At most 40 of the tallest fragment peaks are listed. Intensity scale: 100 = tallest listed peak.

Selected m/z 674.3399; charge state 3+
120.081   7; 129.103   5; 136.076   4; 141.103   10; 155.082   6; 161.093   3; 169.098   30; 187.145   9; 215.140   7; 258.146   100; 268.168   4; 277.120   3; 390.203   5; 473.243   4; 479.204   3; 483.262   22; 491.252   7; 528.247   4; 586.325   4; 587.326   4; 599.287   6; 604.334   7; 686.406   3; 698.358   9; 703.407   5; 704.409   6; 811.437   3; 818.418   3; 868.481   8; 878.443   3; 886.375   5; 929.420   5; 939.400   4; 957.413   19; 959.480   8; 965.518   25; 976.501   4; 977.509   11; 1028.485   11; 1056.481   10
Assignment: EAANPFYAAVPGIVASYMK, carrying a sodium ion in place of a proton (+21.982 Da) at an undetermined site
Certainty: low
What each peak is: 120.08 imm(F); 129.10 y1-H2O; 136.08 imm(Y); 258.15 int(VAS); 268.17 int(AVP); 483.26 y9++; 528.25 y4; 599.29 y5; 698.36 y6; 811.44 y7; 886.38 b8; 929.42 a9; 939.40 b9-H2O; 957.41 b9; 965.52 y9; 1028.49 a10; 1056.48 b10

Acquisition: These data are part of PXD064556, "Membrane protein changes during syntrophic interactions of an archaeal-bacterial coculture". The study covers Nitratidesulfovibrio vulgaris str. Hildenborough and Methanococcus maripaludis S2. The digestion used trypsin. The spectra come from Orbitrap Exploris 480, and fragmentation was by HCD.